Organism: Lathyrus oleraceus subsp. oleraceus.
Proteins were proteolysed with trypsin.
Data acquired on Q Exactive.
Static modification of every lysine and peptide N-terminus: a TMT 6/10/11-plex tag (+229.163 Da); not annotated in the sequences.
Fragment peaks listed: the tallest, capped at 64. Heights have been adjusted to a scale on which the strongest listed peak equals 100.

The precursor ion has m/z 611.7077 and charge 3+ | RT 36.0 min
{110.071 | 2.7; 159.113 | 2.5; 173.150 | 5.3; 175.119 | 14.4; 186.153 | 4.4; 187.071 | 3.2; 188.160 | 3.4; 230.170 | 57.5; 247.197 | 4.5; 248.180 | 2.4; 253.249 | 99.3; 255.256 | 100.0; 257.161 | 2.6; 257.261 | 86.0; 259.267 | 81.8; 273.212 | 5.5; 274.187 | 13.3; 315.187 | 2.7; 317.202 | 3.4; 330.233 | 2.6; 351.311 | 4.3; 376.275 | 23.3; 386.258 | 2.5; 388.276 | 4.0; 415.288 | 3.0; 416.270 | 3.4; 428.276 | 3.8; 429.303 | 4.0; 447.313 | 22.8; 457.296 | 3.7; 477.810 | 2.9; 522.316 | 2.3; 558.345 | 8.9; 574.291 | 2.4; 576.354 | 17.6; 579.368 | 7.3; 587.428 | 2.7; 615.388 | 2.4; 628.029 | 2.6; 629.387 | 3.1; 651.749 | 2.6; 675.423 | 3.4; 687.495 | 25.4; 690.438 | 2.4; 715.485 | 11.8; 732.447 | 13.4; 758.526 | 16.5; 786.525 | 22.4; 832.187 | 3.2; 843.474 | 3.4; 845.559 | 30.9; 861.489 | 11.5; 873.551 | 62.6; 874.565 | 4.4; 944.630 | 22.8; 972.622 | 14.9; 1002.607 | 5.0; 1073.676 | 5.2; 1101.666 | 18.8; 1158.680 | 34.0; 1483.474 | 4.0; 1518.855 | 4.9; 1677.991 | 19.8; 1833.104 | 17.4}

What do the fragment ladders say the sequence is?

Precursor m/z = 611.7077, charge = 3+, neutral mass = 1832.101 Da.

y series read C-terminus first; origin at water plus a proton (19.018):
y1 376.275: +357.257 = K(+229.16)
y2 447.313: +71.038 = A
y3 576.354: +129.041 = E
y4 675.423: +99.069 = V
y5 732.447: +57.024 = G
y6 861.489: +129.042 = E
What is left from the last y ion to MH+: 971.62 = an open gap

b series (read from the N-terminus; start 1.007, a proton):
b1 587.428: +586.421 = K(+229.16) with the terminal +229.16
b? 715.485: +128.057 = a gap that may be Q, or A + G (this step gives no order)
b? 786.525: +71.040 = A
b? 873.551: +87.026 = S
b? 972.622: +99.071 = V
b? 1101.666: +129.044 = E
b? 1158.680: +57.014 = G

Combined: K<gap 128.057>ASVEGVEAK. These steps give only the mass of each gap.

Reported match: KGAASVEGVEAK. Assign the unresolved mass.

The gap of 128.057 is GA, calculated 128.059.
The peptide's calculated mass is 1832.098 Da.

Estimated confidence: confident, 99%
Assigned peaks: 873.551 -> b5; 230.170 -> tag ion; 1158.680 -> b8; 845.559 -> a5; 687.495 -> a3; 376.275 -> y1; 944.630 -> a6; 447.313 -> y2; 786.525 -> b4; 1101.666 -> b7; 576.354 -> y3; 1833.104 -> p; 758.526 -> a4; 972.622 -> b6; 732.447 -> y5; 715.485 -> b3; 861.489 -> y6; 558.345 -> y3-H2O; 1073.676 -> a7; 429.303 -> y2-H2O; 428.276 -> b5-H2O++; 675.423 -> y4; 843.474 -> y6-H2O; 629.387 -> b9++; 477.810 -> b6-H2O++; 587.428 -> b1